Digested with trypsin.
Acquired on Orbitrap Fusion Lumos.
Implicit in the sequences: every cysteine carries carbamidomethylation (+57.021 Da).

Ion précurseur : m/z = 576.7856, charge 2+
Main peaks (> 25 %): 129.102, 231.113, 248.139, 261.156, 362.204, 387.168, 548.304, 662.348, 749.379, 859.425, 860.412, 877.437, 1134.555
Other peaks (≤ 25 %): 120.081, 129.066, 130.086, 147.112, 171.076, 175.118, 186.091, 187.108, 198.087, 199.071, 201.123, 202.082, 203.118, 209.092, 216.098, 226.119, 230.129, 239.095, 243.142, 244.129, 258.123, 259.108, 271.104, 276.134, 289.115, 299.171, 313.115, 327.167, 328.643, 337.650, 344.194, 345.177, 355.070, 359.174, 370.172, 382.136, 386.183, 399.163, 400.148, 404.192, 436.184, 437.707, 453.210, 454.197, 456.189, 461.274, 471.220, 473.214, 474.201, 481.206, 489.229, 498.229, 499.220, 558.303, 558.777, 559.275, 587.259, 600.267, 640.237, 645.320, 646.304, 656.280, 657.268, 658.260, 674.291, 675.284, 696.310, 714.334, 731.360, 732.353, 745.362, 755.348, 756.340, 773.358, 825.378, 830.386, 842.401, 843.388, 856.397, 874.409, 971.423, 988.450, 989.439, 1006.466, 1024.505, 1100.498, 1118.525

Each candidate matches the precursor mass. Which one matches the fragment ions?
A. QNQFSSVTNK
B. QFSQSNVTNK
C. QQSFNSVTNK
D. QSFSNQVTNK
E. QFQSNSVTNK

QFQSNSVTNK (E).

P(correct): 99%
Peak assignments: {"147.112": "y1", "261.156": "y2", "362.204": "y3", "461.274": "y4", "548.304": "y5", "662.348": "y6", "749.379": "y7", "877.437": "y8", "1024.505": "y9", "276.134": "b2", "404.192": "b3", "1006.466": "b9", "129.102": "y1-H2O", "130.086": "y1-NH3", "244.129": "y2-NH3", "344.194": "y3-H2O", "345.177": "y3-NH3", "645.320": "y6-NH3", "732.353": "y7-NH3", "859.425": "y8-H2O", "860.412": "y8-NH3", "258.123": "b2-H2O", "259.108": "b2-NH3", "386.183": "b3-H2O", "387.168": "b3-NH3", "473.214": "b4-H2O", "474.201": "b4-NH3", "587.259": "b5-H2O", "674.291": "b6-H2O", "773.358": "b7-H2O", "874.409": "b8-H2O", "988.450": "b9-H2O", "989.439": "b9-NH3", "248.139": "a2", "187.108": "int SV", "198.087": "int QS-H2O", "201.123": "int VT", "202.082": "int SN", "216.098": "int QS", "271.104": "int SNS-H2O", "289.115": "int SNS", "120.081": "immonium F"}